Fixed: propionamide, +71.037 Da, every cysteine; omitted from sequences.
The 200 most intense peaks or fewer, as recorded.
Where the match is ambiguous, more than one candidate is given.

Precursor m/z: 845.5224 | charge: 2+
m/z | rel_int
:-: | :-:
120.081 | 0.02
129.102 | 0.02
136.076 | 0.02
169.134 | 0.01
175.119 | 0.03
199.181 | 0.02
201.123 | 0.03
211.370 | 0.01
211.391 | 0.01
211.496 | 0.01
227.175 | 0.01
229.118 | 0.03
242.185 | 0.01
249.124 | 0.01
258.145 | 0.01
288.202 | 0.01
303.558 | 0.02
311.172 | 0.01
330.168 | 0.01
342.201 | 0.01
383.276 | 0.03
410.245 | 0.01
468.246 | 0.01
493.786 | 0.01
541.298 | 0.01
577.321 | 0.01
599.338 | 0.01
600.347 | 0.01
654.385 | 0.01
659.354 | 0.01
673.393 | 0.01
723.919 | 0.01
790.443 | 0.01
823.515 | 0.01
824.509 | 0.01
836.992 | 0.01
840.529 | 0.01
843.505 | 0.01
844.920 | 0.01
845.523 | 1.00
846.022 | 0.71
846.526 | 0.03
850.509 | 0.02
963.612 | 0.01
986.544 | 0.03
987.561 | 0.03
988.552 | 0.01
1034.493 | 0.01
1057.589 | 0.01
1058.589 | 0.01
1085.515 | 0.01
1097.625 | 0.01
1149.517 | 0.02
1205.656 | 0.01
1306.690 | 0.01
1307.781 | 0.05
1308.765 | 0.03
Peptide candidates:
* LLRPLGAELPLQTLR (high)
Modifications: none | Molecular formula: C77H136N22O20 | Precursor error: +0.1 ppm | Matched intensity: 77% | Taxon: Bos taurus | Order not fixed by the main ion series: P4-L5, G6-E8, L9-T13
Ion assignments: 175.119 = y1; 288.202 = y2; 840.529 = y7; 1097.625 = y10; 654.385 = y12++; 227.175 = b2; 383.276 = b3; 850.509 = b8; 723.919 = y13-NH3++; 199.181 = a2; 845.523 = parent++; 468.246 = internal PLGAE; 846.022 = parent++ M+1; 846.526 = parent++ M+2
Another precursor seems to contribute: VETGVLKPGM[+15.9949]VVTFAPVNVTTEVK/3 at m/z 844.46, with 229.118 = b2; 577.321 = y5; 599.338 = b6; 986.544 = y9; 1057.589 = y10

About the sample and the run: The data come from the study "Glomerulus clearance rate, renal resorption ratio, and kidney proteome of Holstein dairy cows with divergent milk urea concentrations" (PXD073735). This sample is of Bos taurus origin. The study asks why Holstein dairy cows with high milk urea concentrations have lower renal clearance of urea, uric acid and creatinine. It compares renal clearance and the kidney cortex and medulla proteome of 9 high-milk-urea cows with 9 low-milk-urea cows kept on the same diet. The digesting enzyme was trypsin. The experiment used Q Exactive HF as its mass spectrometer.